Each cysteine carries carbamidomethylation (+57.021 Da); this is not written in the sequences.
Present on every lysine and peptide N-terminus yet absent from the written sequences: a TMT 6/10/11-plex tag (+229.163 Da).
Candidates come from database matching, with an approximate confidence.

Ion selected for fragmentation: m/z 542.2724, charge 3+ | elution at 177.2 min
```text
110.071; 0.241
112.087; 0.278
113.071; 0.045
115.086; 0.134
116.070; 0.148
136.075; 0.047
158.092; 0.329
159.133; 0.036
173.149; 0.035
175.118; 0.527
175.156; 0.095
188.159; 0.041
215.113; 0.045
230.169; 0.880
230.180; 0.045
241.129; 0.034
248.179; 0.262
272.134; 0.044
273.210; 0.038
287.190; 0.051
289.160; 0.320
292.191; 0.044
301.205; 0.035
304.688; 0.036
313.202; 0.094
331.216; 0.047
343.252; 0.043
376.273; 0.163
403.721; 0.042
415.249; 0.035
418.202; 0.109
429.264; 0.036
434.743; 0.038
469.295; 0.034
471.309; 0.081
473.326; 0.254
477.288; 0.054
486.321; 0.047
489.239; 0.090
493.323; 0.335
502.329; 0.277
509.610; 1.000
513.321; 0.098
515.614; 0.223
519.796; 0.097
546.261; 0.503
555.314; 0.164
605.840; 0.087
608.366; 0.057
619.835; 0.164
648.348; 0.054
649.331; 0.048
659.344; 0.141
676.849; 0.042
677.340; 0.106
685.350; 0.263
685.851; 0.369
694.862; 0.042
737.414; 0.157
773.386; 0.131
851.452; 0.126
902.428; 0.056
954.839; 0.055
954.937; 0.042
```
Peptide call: LGS[Phospho]RENLGAEGGR - 99%
Mods: phosphorylation on S3
Chemical formula: C60[13C]4H111N21[15N]O25P
Error: +1.3 ppm
Matched intensity: 54%
Bond coverage: 9 of 12
Source protein: Peptidase M14 domain-containing protein (CHLRE_13g572850v5, A0A2K3CZS5)
Taxon: Chlamydomonas reinhardtii
Neutral mass: 1623.795 Da
Fragment ions: 112.087: Imm-R-NH3 | 158.092: y1-NH3 | 175.118: y1 | 215.113: y2-NH3 | 230.169: cleaved tag | 272.134: y3-NH3 | 289.160: y3 | 313.202: b4-H3PO4 2+ | 343.252: b1 | 418.202: y4 | 434.743: b6-H3PO4 2+ | 469.295: b3-H3PO4 | 489.239: y5 | 509.610: precursor-H3PO4 3+ | 519.796: b8-H3PO4 2+ | 546.261: y6 | 555.314: b9-H3PO4 2+ | 619.835: b10-H3PO4 2+ | 648.348: b11-H3PO4 2+ | 659.344: y7 | 676.849: b12-H3PO4 2+ | 773.386: y8 | 902.428: y9

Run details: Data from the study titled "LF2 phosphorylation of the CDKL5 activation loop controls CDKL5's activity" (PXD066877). The sample under study is from Chlamydomonas reinhardtii. The sample: method: TMT 6-plex, Q Exactive Plus. Proteins were subjected to digestion with trypsin. Which fragmentation method? HCD.